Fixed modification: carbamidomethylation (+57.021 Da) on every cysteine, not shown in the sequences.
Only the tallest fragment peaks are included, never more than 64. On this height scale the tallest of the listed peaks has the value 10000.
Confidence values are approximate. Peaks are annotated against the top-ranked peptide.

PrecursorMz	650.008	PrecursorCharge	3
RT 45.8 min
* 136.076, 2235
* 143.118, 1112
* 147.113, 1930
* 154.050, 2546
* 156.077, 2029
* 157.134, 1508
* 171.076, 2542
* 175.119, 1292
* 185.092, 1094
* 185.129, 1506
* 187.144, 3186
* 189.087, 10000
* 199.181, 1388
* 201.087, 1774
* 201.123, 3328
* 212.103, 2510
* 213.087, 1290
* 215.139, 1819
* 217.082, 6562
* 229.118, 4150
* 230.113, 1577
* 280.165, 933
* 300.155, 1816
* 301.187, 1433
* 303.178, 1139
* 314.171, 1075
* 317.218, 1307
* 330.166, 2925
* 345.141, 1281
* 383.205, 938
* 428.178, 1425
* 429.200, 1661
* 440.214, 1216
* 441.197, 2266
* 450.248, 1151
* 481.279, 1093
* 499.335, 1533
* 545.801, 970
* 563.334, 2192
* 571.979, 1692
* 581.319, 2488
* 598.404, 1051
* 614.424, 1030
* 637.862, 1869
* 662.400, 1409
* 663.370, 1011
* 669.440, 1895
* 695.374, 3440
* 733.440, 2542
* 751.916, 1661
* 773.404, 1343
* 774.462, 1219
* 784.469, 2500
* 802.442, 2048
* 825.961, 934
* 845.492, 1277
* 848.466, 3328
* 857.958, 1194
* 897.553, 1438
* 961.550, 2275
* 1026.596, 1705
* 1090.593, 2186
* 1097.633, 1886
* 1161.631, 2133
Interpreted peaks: 147.113 is y1 | 157.134 is internal LA-28 | 185.129 is internal LA | 187.144 is internal TI-28 | 189.087 is a2 | 201.087 is internal AE | 201.123 is internal ID-28 | 212.103 is internal QT-18 | 215.139 is internal TI | 217.082 is b2 | 229.118 is internal ID | 230.113 is internal QT | 300.155 is internal DLA | 314.171 is internal LAE | 330.166 is internal TID | 345.141 is b3 | 428.178 is b4-18 | 429.200 is internal DLAE | 450.248 is y3 | 481.279 is y8^2 | 499.335 is y4-64 | 545.801 is y9^2 | 563.334 is y4 | 581.319 is y10^2 | 598.404 is y5-64 | 637.862 is y11^2 | 662.400 is y5 | 669.440 is y6-64 | 695.374 is y12^2 | 733.440 is y6 | 751.916 is y13^2 | 784.469 is y7-64 | 802.442 is y14^2 | 848.466 is y7 | 857.958 is y15-17^2 | 897.553 is y8-64 | 961.550 is y8 | 1026.596 is y9-64 | 1090.593 is y9 | 1097.633 is y10-64 | 1161.631 is y10
Best match: SEQTIDLAELDAVLM(ox)RK
Confidence in the match: 99%
Calculated monoisotopic mass: 1946.9983 Da
Share of listed intensity explained: 74%
Bond coverage: 14 of 16
From protein: Glutathione synthetase (gshB, B6EMV4)
Taxon: Aliivibrio salmonicida
Neutral mass: 1947.002 Da

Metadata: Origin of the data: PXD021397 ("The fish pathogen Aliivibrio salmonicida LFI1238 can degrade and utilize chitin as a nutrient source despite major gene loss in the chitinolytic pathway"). The sample was obtained from Aliivibrio salmonicida LFI1238. The sample: strain: LFI1238; medium: minimal medium with 1% beta-chitin as sole carbon source; time: mid-exponential phase. Proteins were cut into peptides with trypsin. MS instrument: Q Exactive | fragmentation: HCD.